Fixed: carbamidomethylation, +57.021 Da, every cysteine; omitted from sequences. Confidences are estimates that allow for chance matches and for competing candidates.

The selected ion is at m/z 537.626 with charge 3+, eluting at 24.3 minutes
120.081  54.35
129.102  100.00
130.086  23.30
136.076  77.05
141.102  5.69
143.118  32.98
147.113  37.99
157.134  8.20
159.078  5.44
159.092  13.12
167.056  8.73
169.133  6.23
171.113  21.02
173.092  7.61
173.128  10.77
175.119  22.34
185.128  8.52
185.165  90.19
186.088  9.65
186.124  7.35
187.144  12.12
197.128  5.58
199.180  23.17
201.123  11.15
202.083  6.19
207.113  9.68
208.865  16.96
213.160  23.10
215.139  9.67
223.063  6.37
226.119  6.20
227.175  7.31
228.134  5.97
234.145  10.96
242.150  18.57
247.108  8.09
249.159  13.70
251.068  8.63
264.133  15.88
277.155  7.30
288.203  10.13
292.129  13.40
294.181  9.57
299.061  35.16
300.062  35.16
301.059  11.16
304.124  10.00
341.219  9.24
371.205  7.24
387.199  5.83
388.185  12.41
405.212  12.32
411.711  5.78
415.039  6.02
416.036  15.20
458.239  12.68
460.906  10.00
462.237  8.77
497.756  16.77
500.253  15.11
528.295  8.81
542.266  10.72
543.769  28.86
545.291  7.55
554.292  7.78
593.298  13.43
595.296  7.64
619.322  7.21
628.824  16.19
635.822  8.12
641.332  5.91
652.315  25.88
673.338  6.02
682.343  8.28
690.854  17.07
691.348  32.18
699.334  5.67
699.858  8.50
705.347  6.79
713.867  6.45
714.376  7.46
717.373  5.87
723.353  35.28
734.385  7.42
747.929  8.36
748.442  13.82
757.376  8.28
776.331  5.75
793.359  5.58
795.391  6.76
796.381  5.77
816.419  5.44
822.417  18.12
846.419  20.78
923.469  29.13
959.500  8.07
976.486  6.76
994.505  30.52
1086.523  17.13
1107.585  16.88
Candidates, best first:
- VIQYLATVAGHSHSK [99%]
Modifications: none
Chemical formula: C72H115N21O21
Calculated monoisotopic mass: 1609.8576 Da
Intensity explained: 45%
Bond coverage: 13 of 14
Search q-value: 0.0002
Order not fixed by the main ion series: V1-I2
Marked peaks:
ion	m/z
y1	147.113
y2	234.145
y3	371.205
y4	458.239
y5	595.296
y6	652.315
y7	723.353
y8	822.417
y8++	411.711
y9	923.469
y9++	462.237
y10	994.505
y10++	497.756
y11	1107.585
y11++	554.292
y12++	635.822
y13++	699.858
b2	213.160
b3	341.219
y1-H2O	129.102
y1-NH3	130.086
y7-H2O	705.347
y10-H2O	976.486
y11-H2O++	545.291
y13-H2O++	690.854
y13-NH3++	691.348
a2	185.165
internal VAG	228.134
internal IQY	405.212
imm Y	136.076

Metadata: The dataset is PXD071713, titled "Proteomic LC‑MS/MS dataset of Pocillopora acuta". The sample analysed here came from Pocillopora acuta. Sample conditions: material: whole larvae (pool of 10); time: stage 4 settler. Digestion protease: trypsin. Recorded with HCD fragmentation (instrument: Q Exactive HF).